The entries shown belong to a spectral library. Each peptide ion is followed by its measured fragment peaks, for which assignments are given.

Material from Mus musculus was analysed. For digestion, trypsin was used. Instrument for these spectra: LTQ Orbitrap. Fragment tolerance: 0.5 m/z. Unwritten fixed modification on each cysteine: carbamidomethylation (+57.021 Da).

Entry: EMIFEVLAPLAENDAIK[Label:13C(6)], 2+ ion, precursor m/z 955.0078
444.5 22;
586.0 20;
618.4 27;
695.4 75 = y6;
731.3 27 = b6-H2O;
741.5 22;
749.3 61;
759.7 35;
766.6 61 = y7;
768.2 51;
802.3 25;
816.3 20;
820.3 73;
834.3 27;
844.4 31 = b7-H2O;
862.4 172 = b7;
863.5 59 = b7 13C;
868.8 25;
878.8 22;
879.8 25;
905.4 19;
906.6 27;
911.8 35;
912.4 148;
915.4 79;
916.5 34;
923.5 19;
924.6 52;
926.9 20;
933.4 715 = b8;
934.4 191 = b8 13C;
937.0 72;
937.7 71;
938.6 136;
946.0 89 = parent-H2O 2+;
946.8 23;
976.6 1000 = y9;
977.5 257 = y9 13C;
978.5 30;
983.7 22;
1047.6 404 = y10;
1048.6 61 = y10 13C;
1097.7 39;
1123.7 20;
1143.7 36;
1160.7 146 = y11;
1161.8 26 = y11 13C;
1165.8 30;
1209.4 52;
1214.3 26;
1238.7 21;
1253.7 23;
1259.3 27;
1260.0 22;
1339.2 38;
1447.5 20;
1464.7 21;
1465.8 62;
1466.7 37;
1534.8 22;
1535.8 56 = y14;
1536.8 25 = y14 13C;
1643.9 25 = b15;
1756.9 54 = b16
Match confidence: high

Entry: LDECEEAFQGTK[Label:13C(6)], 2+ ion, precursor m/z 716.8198
249.2 38;
250.4 86;
259.2 52;
275.3 37;
276.3 46;
277.2 86;
278.2 40;
292.2 63;
293.3 53;
309.6 51;
310.3 467;
311.4 241;
343.3 77;
360.5 38;
386.4 40;
404.5 55;
405.3 79;
406.3 49;
414.2 118;
422.4 70 = y4-NH3;
438.5 60;
439.4 97 = y4;
445.4 181;
536.4 78;
552.3 54;
553.5 61;
558.4 52;
568.3 35 = y5-H2O;
570.5 63;
574.2 106;
585.4 61;
586.5 132 = y5;
594.5 54;
616.0 58;
622.3 58;
655.2 180;
656.5 111;
657.5 90 = y6;
660.6 47;
673.5 946;
674.6 39;
681.4 189;
682.4 49;
694.2 84;
695.0 62;
695.7 50;
698.0 122;
698.9 458;
699.6 1000;
704.3 101;
707.4 259;
708.3 189;
772.5 103;
838.8 65;
847.3 61 = b7;
863.6 57;
915.7 39;
924.8 40;
988.7 46;
994.7 52;
1075.6 82 = y9;
1122.6 51 = b9;
1263.6 39 = b11-NH3;
1280.7 71 = b11
Match confidence: high

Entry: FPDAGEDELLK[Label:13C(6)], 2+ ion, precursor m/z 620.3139
213.2 49;
217.1 35 = a2;
245.3 63 = b2;
279.2 59;
284.3 31;
338.2 22;
342.2 22 = b3-H2O;
360.3 125 = b3;
379.4 32 = y3;
403.3 51 = a4;
431.1 37;
443.2 22;
468.5 20;
473.3 24;
481.0 42;
486.0 21;
488.2 30 = b5;
489.4 40;
505.4 32;
506.4 22;
508.5 115 = y4;
528.2 29;
538.0 78;
546.8 1000 = y10 2+;
547.5 64;
551.8 20;
562.8 52;
598.0 31;
599.1 28;
602.2 70;
603.0 35;
611.2 230 = parent-H2O 2+;
612.0 59;
623.6 25 = y5;
635.5 22;
648.0 23;
683.3 30;
714.2 25;
724.5 36;
732.4 117 = b7;
733.4 69 = b7 13C;
734.4 100 = y6-H2O;
752.5 91 = y6;
806.6 51;
807.7 25;
809.5 450 = y7;
810.7 36;
843.4 42 = b8-H2O;
847.6 31;
861.5 44 = b8;
864.1 105;
864.8 27;
880.5 269 = y8;
881.8 25;
940.6 22;
974.5 24 = b9;
995.1 115;
995.7 453 = y9;
996.7 40 = y9 13C;
1087.6 28 = b10;
1091.8 28;
1092.8 70 = y10;
1093.7 21 = y10 13C;
1105.4 25
Match confidence: high